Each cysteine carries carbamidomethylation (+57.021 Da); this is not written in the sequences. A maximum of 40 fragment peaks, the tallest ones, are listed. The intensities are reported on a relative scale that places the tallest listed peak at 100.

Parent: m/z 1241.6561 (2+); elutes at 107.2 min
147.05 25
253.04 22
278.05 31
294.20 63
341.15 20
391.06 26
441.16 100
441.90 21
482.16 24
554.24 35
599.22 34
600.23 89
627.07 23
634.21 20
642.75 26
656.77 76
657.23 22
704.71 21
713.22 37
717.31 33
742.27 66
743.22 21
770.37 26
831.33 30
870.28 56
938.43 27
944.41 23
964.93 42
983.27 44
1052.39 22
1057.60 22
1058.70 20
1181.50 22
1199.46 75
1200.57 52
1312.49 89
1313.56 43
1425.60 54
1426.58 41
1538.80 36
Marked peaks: {"y1": 147.05, "y2": 294.20, "y3": 441.16, "y4": 554.24, "y5": 717.31, "y6": 831.33, "y7": 944.41, "y8": 1057.60, "y10(2+)": 642.75, "b5": 627.07, "b6": 742.27, "b7": 870.28, "b8": 983.27, "b10": 1199.46, "b10(2+)": 600.23, "b11": 1312.49, "b11(2+)": 656.77, "b12": 1425.60, "b12(2+)": 713.22, "b13": 1538.80, "b16(2+)": 964.93, "b10-H2O": 1181.50, "a5": 599.22, "b6 isotope": 743.22, "b10 isotope": 1200.57, "b11 isotope": 1313.56, "b12 isotope": 1426.58}
ID: LFNDHDQLTDLILLNYIFFK (99%)
Calculated mass: 2481.2944 Da
Cleavages seen: 14 of 19
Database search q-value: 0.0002
Neutral mass: 2481.298 Da

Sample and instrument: Digestion of the proteins employed trypsin. Fragmentation type: HCD. Fragment m/z values are accurate only to about 0.5.